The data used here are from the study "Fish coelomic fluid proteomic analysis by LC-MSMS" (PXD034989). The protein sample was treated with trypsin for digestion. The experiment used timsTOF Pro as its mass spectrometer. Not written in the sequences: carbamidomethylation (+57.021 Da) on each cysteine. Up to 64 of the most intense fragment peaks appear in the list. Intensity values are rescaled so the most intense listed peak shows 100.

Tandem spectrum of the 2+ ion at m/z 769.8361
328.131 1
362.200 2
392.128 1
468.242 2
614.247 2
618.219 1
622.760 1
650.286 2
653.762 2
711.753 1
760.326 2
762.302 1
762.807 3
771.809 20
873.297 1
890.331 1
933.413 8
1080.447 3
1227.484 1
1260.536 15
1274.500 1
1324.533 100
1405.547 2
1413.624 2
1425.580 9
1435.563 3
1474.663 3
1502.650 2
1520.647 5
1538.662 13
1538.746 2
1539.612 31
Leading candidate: ITPM[Oxidation]M[Oxidation]PETEDSQK
Estimated probability: 99%
Modified residues: oxidation on M4 and oxidation on M5; Elemental formula: C62H103N15O26S2; Monoisotopic mass: 1537.6640 Da; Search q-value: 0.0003; Order taken from the database: M5-T8, E9-D10, S11-K13
Matched peaks:
328.131 1 unknown
362.200 2 y3
392.128 1 PM[Oxidation]M[Oxidation] internal
468.242 2 unknown
614.247 2 y10++
618.219 1 PM[Oxidation]M[Oxidation]PE internal
622.760 1 unknown
650.286 2 unknown
653.762 2 y11-H2O++
711.753 1 unknown
760.326 2 unknown
762.302 1 unknown
762.807 3 unknown
771.809 20 unknown
873.297 1 unknown
890.331 1 unknown
933.413 8 b8
1080.447 3 y9
1227.484 1 y10
1260.536 15 y11-CH4SO
1274.500 1 unknown
1324.533 100 y11
1405.547 2 unknown
1413.624 2 unknown
1425.580 9 y12
1435.563 3 unknown
1474.663 3 unknown
1502.650 2 unknown
1520.647 5 unknown
1538.662 13 precursor
1538.746 2 unknown
1539.612 31 unknown